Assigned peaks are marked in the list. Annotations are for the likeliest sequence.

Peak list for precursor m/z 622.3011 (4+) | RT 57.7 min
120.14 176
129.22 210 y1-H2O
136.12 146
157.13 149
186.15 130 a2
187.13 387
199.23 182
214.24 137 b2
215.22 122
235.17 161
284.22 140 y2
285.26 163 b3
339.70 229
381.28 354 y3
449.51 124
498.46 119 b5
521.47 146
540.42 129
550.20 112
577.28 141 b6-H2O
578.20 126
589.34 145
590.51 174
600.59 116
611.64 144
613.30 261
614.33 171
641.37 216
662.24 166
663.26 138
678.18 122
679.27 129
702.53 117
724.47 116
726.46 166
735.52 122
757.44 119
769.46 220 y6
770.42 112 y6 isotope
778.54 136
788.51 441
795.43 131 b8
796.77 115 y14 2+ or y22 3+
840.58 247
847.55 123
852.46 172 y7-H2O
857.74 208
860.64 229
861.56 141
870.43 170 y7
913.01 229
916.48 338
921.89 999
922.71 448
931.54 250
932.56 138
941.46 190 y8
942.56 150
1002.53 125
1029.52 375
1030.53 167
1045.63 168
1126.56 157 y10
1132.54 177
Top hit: VNAVNPTVVM(+15.99)TSMGQATWSDPHK
Conf.: tentative
Close rivals: VNAVNPTVVMTSM(+15.99)GQATWSDPHK - tentative
Organism: Homo sapiens
Observed mass: 2485.175 Da

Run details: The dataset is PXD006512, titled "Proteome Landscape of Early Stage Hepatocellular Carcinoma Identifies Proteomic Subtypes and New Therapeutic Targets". Derived from Homo sapiens. Enzymatic digestion was performed using trypsin. The measurements used Orbitrap Fusion as the mass spectrometer and HCD for fragmentation. Expect fragment mass errors of up to 0.5 m/z.